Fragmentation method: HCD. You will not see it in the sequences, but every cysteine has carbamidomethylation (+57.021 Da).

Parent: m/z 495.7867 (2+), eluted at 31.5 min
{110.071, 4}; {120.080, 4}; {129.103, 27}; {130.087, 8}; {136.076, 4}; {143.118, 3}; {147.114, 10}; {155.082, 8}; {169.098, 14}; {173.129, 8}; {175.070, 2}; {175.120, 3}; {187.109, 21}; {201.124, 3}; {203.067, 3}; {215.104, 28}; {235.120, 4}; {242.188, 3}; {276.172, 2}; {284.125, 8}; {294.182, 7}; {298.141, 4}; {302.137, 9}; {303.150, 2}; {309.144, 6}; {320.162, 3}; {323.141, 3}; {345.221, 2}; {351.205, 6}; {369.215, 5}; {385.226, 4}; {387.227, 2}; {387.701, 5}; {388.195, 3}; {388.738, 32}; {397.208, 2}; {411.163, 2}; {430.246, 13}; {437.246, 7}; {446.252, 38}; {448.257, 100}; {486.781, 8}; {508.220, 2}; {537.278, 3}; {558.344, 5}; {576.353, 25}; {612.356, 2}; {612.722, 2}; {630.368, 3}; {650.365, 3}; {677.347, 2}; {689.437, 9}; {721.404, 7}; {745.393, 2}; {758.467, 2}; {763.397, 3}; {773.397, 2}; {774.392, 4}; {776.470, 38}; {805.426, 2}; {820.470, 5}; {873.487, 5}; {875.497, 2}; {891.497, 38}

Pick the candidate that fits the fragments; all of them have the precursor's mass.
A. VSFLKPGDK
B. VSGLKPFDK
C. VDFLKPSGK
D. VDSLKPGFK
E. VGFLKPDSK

Answer: D
Matched b and y ions: 4 for A, 4 for B, 6 for C, 13 for D and 3 for E.

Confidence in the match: 0.99
Peak assignments: 120.080 (imm. F) | 129.103 (y1-H2O) | 130.087 (y1-NH3) | 147.114 (y1) | 155.082 (internal-PG) | 173.129 (internal-SL-CO) | 175.070 (internal-DS-CO) | 187.109 (a2) | 201.124 (internal-SL) | 203.067 (internal-DS) | 215.104 (b2) | 242.188 (internal-LK) | 276.172 (y2-H2O) | 284.125 (b3-H2O) | 294.182 (y2) | 302.137 (b3) | 345.221 (y6²⁺) | 351.205 (y3) | 388.738 (y7²⁺) | 397.208 (b4-H2O) | 430.246 (y4-H2O) | 437.246 (y8-H2O²⁺) | 446.252 (y8²⁺) | 448.257 (y4) | 486.781 (precursor-H2O²⁺) | 576.353 (y5) | 689.437 (y6) | 776.470 (y7) | 873.487 (y8-H2O) | 891.497 (y8)